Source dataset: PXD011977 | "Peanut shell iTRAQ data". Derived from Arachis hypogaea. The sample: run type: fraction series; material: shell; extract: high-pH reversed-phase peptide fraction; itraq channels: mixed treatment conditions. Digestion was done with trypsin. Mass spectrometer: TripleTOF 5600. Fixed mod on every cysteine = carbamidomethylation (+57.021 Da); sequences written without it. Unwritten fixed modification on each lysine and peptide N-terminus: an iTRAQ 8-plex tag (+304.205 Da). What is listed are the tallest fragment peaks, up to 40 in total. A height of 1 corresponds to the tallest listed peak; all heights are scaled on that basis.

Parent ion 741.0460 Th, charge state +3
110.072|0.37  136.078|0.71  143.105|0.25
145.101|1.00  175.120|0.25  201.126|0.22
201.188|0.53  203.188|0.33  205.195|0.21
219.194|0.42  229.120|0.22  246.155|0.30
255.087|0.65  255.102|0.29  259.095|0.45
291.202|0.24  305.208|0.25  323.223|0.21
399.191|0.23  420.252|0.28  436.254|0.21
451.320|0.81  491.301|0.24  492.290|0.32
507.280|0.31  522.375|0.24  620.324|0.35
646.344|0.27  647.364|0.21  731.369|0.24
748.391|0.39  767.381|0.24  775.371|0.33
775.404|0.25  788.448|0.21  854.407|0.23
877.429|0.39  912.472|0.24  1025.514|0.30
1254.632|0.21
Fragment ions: y1 +R = 175.12; y2 +A = 246.16; y6 = 646.34; y7 +E = 775.40; y12 = 1254.63; b1 +M = 436.25; b2 +A = 507.28; b4 +ME = 767.38; b5 +S = 854.41; b3-H2O = 620.32; Imm-H = 110.07
Assignment: MAMESLASALHEVTAEAR (99%)
Mods: only the fixed ones | Formula: C86[13C]7H157N26[15N]O31S2 | Theoretical neutral mass: 2220.1185 Da | Matched intensity: 22% | Cleavages seen: 9 of 17 | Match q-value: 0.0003 | Residues whose order the peaks leave open: M3-E4, A7-H11, V13-E16